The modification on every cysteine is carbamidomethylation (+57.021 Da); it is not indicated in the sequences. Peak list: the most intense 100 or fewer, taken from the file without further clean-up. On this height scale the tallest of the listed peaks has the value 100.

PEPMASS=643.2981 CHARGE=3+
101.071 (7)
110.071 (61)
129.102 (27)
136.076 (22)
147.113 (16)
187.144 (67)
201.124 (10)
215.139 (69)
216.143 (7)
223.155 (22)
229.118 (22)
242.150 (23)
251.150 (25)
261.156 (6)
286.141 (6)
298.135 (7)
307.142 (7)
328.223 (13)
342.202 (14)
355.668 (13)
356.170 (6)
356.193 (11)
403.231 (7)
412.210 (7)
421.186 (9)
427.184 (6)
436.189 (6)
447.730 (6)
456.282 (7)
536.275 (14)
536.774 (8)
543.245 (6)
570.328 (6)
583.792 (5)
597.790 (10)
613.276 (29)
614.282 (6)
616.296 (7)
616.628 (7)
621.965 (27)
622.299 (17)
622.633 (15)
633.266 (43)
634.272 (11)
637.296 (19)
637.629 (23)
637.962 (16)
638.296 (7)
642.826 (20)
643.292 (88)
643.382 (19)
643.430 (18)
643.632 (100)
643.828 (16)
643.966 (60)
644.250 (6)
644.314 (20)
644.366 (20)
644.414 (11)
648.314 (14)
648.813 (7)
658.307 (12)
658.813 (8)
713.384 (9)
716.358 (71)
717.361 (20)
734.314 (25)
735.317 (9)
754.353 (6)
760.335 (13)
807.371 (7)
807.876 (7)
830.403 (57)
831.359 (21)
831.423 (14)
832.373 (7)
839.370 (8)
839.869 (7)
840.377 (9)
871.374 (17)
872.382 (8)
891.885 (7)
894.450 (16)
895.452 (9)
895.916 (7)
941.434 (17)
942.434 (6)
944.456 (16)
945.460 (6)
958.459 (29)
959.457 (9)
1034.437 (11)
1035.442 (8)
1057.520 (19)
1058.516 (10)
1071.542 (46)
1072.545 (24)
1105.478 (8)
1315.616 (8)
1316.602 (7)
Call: HLM[Oxidation]SQPLAYHTPDCNK - 99%
Modifications: oxidation on M3
Elemental formula: C82H126N24O26S2
Calculated mass: 1926.8717 Da
Share of listed intensity explained: 40%
Bonds covered: 12 of 15
Protein's organism: Homo sapiens
Annotated peaks:
imm Q	101.071
imm H	110.071
y1-H2O	129.102
imm Y	136.076
y1	147.113
a2	223.155
b2	251.150
y2	261.156
b5-H2O++	298.135
b5++	307.142
b6++	355.668
b6++ 13C	356.170
b7++	412.210
y3	421.186
y7-H2O++	427.184
y7++	436.189
b8++	447.730
b10++	597.790
b5	613.276
b5 13C	614.282
precursor-CH4SO+++	621.965
precursor-CH4SO+++ 13C	622.299
precursor-CH4SO+++ 13C2	622.633
y5	633.266
y5 13C	634.272
precursor-H2O+++	637.296
precursor-H2O+++ 13C	637.629
precursor-H2O+++ 13C2	637.962
precursor-H2O+++ 13C3	638.296
b11++	648.314
b11++ 13C	648.813
y11++	658.307
y11++ 13C	658.813
y6	734.314
y6 13C	735.317
b13++	754.353
y14-CH4SO++	807.371
y14-CH4SO++ 13C	807.876
y14++	839.370
y14++ 13C	839.869
y14++ 13C2	840.377
y7	871.374
y7 13C	872.382
b8	894.450
b8 13C	895.452
y15++	895.916
y8	1034.437
y8 13C	1035.442
b9	1057.520
b9 13C	1058.516
y9	1105.478
y11	1315.616

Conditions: The sample was sourced from Homo sapiens. Conditions of this sample: clinical group: histologically normal; time: adult; material: liver; extract: SDS-PAGE gel protein fractionation; method: gel fractionation, LTQ Orbitrap Velos; fraction: 07. Dissociation method: HCD.